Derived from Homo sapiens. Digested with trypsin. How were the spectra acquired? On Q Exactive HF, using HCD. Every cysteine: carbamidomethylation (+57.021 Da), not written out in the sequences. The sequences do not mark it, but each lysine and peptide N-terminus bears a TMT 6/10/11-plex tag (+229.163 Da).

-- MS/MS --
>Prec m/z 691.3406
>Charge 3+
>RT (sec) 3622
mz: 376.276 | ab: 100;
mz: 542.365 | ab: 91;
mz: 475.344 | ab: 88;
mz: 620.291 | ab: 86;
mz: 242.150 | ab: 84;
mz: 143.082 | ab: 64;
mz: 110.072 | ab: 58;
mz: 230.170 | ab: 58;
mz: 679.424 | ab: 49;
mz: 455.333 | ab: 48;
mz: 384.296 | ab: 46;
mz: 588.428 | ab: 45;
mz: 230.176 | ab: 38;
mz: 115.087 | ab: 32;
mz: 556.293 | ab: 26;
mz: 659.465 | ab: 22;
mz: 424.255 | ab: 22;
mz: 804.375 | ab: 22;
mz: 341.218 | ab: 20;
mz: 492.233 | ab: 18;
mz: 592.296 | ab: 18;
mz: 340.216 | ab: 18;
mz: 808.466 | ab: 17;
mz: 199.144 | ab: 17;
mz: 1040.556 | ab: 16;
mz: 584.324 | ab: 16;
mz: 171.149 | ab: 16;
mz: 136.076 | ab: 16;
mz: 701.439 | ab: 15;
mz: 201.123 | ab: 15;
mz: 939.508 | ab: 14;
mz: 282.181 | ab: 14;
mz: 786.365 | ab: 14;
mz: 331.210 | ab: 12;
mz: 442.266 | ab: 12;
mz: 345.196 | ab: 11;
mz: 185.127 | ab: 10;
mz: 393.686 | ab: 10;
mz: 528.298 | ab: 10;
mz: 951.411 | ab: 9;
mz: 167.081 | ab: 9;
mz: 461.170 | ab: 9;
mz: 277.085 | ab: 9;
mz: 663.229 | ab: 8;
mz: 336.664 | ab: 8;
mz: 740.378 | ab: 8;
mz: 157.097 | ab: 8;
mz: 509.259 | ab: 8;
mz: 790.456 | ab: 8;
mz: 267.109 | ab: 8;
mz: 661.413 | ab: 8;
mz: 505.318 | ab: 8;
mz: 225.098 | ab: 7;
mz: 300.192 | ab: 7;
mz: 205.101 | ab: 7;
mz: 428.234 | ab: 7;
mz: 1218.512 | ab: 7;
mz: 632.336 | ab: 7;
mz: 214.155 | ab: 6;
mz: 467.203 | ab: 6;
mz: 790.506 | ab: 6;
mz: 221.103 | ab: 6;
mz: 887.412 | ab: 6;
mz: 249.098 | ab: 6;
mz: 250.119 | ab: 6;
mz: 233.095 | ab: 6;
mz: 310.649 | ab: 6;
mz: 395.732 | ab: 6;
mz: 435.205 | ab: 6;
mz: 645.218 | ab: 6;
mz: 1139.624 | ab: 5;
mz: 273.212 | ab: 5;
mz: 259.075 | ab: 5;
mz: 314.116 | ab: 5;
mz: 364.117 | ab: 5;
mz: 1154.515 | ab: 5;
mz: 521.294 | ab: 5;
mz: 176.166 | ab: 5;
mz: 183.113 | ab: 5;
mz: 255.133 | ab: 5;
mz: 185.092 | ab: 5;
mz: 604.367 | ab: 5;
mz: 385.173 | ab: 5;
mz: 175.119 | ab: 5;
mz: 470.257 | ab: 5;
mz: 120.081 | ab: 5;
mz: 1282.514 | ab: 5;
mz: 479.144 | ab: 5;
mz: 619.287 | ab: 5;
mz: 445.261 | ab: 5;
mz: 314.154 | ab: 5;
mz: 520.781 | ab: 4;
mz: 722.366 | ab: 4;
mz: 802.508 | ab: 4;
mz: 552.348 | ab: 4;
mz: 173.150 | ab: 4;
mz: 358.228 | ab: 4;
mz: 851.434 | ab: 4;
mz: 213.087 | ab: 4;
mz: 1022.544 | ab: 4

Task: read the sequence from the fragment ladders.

Converting the precursor at m/z 691.3406 (3+) to neutral mass gives 2071.000 Da.

y fragments, read from the C-terminus, starting with one water and one proton (19.018):
y1 376.276: +357.258 = K(+229.16)
y2 475.344: +99.068 = V
y3 588.428: +113.084 = L/I
y4 659.465: +71.037 = A
y5 790.506: +131.041 = M
From: last y ion; to: whole peptide (MH+); difference: 1281.50 = a stretch of undetermined residues

b ladder as read from the N-terminus, with a proton (1.007) as the base:
b1 345.196: +344.189 = D with the terminal +229.16
b2 492.233: +147.037 = M(+15.99)
b3 620.291: +128.058 = Q
b5 804.375: +184.084 = tentatively P + S, order unknown
b6 951.411: +147.036 = M(+15.99)
b(n) 1282.514: +331.103 = a stretch of undetermined residues

Result: DM(+15.99)Q(184.084 Da)M(+15.99)(331.103 Da)MALVK, incomplete where a mass is shown. Leu and Ile weigh the same, so both are written L.

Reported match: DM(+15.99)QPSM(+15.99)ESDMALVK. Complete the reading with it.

184.084 = PS (calculated 184.085)
331.103 = ESD (calculated 331.102)
Its calculated mass is 2071.004 Da, and the precursor gives 2071.000.

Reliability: 0.99
Fragment ions:
ion	m/z
y(1)	376.276
y(2)	475.344
b(3)	620.291
whole tag	230.170
y(3)	588.428
b(3)-64	556.293
y(4)	659.465
b(5)	804.375
b(2)	492.233
a(3)	592.296
b(5)-18	786.365
b(1)	345.196
b(6)	951.411
int. PSM(+15.99)E	461.170
int. PSM(+15.99)ESD	663.229
b(5)-64	740.378
b(2)-64	428.234
b(9)-64	1218.512
y(5)	790.506
b(6)-64	887.412
int. SM(+15.99)E	364.117
b(9)	1282.514
int. M(+15.99)ESD	479.144